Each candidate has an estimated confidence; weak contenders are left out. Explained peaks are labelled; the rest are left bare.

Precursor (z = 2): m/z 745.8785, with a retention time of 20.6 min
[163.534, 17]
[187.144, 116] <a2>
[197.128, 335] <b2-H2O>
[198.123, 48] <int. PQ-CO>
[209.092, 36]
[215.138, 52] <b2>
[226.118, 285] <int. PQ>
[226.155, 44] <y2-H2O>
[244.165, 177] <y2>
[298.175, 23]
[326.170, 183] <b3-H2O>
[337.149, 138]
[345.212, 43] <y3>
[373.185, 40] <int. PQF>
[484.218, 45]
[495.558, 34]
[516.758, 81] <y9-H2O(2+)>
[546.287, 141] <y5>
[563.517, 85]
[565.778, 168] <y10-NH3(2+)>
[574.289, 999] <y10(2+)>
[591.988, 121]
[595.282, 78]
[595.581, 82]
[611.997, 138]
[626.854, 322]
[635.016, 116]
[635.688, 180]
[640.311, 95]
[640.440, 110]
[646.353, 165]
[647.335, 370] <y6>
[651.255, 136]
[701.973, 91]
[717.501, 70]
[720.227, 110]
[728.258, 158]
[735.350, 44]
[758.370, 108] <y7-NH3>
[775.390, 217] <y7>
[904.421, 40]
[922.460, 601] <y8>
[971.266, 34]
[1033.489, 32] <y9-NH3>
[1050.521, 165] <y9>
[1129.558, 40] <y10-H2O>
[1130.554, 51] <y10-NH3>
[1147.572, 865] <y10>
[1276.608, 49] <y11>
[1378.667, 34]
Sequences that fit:
1. LTEPQFQTSNTPK (confident)
Chemical formula: C65H103N17O23
Calculated monoisotopic mass: 1489.7413 Da
Precursor error: +0.8 ppm
Cleavages seen: 9 of 12
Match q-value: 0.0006
Protein: EF-hand domain-containing protein (SS50377_13926, V6LMN3)
Organism: Spironucleus salmonicida
Observed mass: 1489.742 Da

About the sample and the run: The origin of the sample is Spironucleus salmonicida. Sample details: extract: native anti-HA co-immunoprecipitation eluate. Proteins were proteolysed with trypsin. Mass spectrometer used: Orbitrap Fusion Lumos.